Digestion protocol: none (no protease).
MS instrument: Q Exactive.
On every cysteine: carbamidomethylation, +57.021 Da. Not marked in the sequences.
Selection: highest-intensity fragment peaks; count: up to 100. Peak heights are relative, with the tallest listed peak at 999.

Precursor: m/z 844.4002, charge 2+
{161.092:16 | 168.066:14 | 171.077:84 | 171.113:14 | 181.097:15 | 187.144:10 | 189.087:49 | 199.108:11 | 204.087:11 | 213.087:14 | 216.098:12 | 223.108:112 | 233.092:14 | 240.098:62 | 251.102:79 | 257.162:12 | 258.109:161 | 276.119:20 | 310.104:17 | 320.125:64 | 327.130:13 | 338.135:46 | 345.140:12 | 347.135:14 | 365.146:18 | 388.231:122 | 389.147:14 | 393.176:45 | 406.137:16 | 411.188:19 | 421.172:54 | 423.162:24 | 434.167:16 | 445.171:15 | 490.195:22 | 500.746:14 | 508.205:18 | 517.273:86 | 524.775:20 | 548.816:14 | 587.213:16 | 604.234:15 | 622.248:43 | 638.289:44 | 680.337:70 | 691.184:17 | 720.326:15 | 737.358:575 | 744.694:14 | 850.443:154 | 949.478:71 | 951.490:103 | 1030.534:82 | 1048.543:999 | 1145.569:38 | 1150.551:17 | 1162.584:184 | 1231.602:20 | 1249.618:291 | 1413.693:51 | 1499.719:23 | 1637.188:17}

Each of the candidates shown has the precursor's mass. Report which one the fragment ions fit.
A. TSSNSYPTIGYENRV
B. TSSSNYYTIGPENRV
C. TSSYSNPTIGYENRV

Final answer: C, TSSYSNPTIGYENRV.

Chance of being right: 99%
Peak annotations: 161.092 a2, 171.077 b2-H2O, 171.113 int. IG, 181.097 int. PT-H2O, 189.087 b2, 199.108 int. PT, 223.108 int. SY-CO, 233.092 int. SY-H2O, 251.102 int. SY, 257.162 y2-NH3, 258.109 b3-H2O, 276.119 b3, 320.125 int. SSY-H2O, 338.135 int. SSY, 347.135 int. YSN-H2O, 365.146 int. YSN, 388.231 y3, 421.172 b4-H2O, 508.205 b5-H2O, 517.273 y4, 524.775 y9++, 622.248 b6-H2O, 680.337 y5, 720.326 y6-NH3, 737.358 y6, 850.443 y7, 951.490 y8, 1030.534 y9-H2O, 1048.543 y9, 1145.569 y10-NH3, 1162.584 y10, 1231.602 y11-H2O, 1249.618 y11, 1499.719 y13